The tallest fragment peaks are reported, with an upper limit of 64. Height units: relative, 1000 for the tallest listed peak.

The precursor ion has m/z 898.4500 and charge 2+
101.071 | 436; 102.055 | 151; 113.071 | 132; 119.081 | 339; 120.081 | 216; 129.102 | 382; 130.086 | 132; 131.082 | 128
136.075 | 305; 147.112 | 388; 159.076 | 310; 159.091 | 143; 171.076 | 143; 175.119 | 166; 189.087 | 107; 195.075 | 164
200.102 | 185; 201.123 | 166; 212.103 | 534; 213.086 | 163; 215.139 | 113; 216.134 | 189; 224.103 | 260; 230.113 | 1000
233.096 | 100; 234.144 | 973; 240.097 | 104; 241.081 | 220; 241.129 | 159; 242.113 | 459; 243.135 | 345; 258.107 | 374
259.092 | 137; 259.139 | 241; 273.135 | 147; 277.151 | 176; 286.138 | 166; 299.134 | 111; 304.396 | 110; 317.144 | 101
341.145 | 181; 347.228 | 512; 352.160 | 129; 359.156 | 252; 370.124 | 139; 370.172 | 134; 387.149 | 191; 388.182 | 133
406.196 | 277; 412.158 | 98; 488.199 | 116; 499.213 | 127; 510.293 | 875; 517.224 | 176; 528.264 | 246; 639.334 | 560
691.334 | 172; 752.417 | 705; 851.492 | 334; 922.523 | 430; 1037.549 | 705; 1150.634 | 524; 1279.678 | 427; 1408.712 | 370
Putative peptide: ASTQEELDAVLEYLSK [almost certain, 99%]
Mods: none
Mass error: -1.8 ppm
Cleavages seen: 13 of 15
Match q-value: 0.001
From protein: Uncharacterized protein (PCOR1329_LOCUS14606, A0ABN9QUG4)
Order not fixed by the main ion series: A1-S2, T3-Q4
Ions assigned: 101.071: Q immonium | 102.055: E immonium | 129.102: y(1)-H2O | 130.086: y(1)-NH3 | 131.082: a(2) | 136.075: Y immonium | 147.112: y(1) | 159.076: b(2) | 171.076: int(ST-H2O) | 189.087: int(ST) | 201.123: int(LS) | 212.103: int(TQ-H2O) | 215.139: int(EL-CO) | 216.134: y(2)-H2O | 230.113: int(TQ) | 234.144: y(2) | 240.097: int(QE-H2O) | 241.081: int(EE-H2O) | 242.113: b(3)-H2O | 243.135: int(EL) | 258.107: int(QE) | 259.092: int(EE) | 286.138: int(DAV) | 299.134: int(STQ-H2O) | 317.144: int(STQ) | 341.145: int(TQE-H2O) | 347.228: y(3) | 359.156: int(TQE) | 370.172: b(4)-H2O | 387.149: int(QEE) | 388.182: b(4) | 406.196: int(LEY) | 488.199: int(TQEE) | 499.213: b(5)-H2O | 510.293: y(4) | 517.224: b(5) | 639.334: y(5) | 752.417: y(6) | 851.492: y(7) | 922.523: y(8) | 1037.549: y(9) | 1150.634: y(10) | 1279.678: y(11) | 1408.712: y(12)

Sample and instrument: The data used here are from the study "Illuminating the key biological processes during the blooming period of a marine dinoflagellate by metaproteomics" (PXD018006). Sample origin: Prorocentrum donghaiense. Conditions of this sample: material: cells (field phytoplankton); setting: coastal sea, dinoflagellate bloom area; extract: tryptic peptides, high-pH reversed-phase fraction. Digestion: trypsin. Which instrument and fragmentation? Q Exactive HF and HCD.